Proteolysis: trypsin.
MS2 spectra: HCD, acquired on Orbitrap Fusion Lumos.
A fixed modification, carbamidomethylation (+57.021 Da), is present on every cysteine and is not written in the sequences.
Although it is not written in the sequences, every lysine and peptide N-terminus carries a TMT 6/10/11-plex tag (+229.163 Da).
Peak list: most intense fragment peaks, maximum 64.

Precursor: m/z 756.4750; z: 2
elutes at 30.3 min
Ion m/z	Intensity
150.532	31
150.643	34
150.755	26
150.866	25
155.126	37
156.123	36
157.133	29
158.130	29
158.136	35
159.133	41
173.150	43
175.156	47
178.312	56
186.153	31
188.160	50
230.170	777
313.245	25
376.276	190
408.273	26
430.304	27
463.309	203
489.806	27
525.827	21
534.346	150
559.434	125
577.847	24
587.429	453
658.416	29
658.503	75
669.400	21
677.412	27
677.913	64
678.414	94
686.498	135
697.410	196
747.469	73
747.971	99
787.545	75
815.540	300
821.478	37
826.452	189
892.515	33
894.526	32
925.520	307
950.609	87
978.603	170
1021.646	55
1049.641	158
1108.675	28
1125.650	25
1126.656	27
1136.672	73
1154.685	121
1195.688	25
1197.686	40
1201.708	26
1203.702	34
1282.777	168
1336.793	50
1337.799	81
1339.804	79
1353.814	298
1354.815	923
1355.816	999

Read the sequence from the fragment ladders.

Neutral precursor mass: 1510.935 Da, from m/z 756.4750 at charge 2+.

The y-ion series, read from the C-terminus, with a start of 19.018 (water plus a proton):
y1 376.276: +357.258 = K(+229.16)
y2 463.309: +87.033 = S
y3 534.346: +71.037 = A
y4 697.410: +163.064 = Y
y5 826.452: +129.042 = E
y6 925.520: +99.068 = V
Final y -> MH+: 586.42 = K(+229.16) with the terminal +229.16

For the b series, read from the N-terminus and start from a proton (1.007):
b1 587.429: +586.422 = K(+229.16) with the terminal +229.16
b2 686.498: +99.069 = V
b3 815.540: +129.042 = E
b4 978.603: +163.063 = Y
b5 1049.641: +71.038 = A
b6 1136.672: +87.031 = S
How far from the last b ion to MH+ minus water? 357.26 = K(+229.16)

The matching sequence is KVEYASK, which has a calculated mass of 1510.933 Da.

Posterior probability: 99%
Ions assigned: 376.276 [y1 +K], 463.309 [y2 +S], 534.346 [y3 +A], 697.410 [y4 +Y], 826.452 [y5 +E], 925.520 [y6 +V], 587.429 [b1 +K], 686.498 [b2 +V], 815.540 [b3 +E], 978.603 [b4 +Y], 489.806 [b4++], 1049.641 [b5 +A], 1136.672 [b6 +S], 559.434 [a1], 658.503 [a2], 787.545 [a3], 950.609 [a4], 1021.646 [a5], 1108.675 [a6], 747.469 [prec-H2O++], 230.170 [cleaved tag], 747.971 [prec-H2O++ 13C]